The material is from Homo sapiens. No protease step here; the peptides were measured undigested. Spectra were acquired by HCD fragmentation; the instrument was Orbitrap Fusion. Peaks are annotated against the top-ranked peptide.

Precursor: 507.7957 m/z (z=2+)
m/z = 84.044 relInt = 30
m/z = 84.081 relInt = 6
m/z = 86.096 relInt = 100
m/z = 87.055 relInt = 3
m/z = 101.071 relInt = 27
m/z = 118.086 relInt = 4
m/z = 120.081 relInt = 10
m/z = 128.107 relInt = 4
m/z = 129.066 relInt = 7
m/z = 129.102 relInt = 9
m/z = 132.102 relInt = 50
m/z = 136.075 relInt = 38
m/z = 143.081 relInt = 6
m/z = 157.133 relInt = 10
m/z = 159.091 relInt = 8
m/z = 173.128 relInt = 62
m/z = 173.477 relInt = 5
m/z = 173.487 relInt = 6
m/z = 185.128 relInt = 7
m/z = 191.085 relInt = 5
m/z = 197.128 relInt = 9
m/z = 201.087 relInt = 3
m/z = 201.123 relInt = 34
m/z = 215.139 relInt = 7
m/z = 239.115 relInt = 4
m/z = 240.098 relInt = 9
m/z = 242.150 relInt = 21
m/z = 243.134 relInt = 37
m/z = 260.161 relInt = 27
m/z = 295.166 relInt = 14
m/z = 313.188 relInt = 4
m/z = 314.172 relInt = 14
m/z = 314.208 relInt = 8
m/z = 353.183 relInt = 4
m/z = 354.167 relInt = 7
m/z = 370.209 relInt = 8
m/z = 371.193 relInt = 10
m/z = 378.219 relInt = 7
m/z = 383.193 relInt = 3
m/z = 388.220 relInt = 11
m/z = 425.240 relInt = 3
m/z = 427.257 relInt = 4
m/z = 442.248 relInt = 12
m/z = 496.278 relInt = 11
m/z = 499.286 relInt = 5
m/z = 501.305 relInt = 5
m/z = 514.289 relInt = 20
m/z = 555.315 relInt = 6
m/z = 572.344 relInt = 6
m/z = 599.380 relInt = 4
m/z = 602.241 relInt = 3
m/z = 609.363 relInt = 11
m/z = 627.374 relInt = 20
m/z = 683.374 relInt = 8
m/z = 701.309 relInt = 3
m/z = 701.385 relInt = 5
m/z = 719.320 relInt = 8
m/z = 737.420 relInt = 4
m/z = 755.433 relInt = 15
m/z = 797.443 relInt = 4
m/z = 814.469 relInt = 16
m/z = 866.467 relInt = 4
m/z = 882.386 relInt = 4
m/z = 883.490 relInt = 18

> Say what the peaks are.
132.102 -> y1; 260.161 -> y2; 388.220 -> y3; 501.305 -> y4; 572.344 -> y5; 701.385 -> y6; 814.469 -> y7; 201.123 -> b2; 314.208 -> b3; 514.289 -> b5; 627.374 -> b6; 755.433 -> b7; 883.490 -> b8; 242.150 -> y2-18; 243.134 -> y2-17; 370.209 -> y3-18; 371.193 -> y3-17; 555.315 -> y5-17; 683.374 -> y6-18; 797.443 -> y7-17; 425.240 -> b4-18; 496.278 -> b5-18; 609.363 -> b6-18; 737.420 -> b7-18; 866.467 -> b8-17; 173.128 -> a2; 599.380 -> a6; 499.286 -> parent-17^2+; 157.133 -> int AL-28; 185.128 -> int AL; 201.087 -> int EA; 313.188 -> int ALQ; 314.172 -> int LEA; 427.257 -> int LEAL; 84.044 -> imm(E-18); 86.096 -> imm(L/I); 101.071 -> imm(Q)

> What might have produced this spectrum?
TVLEALQQL, probability 0.99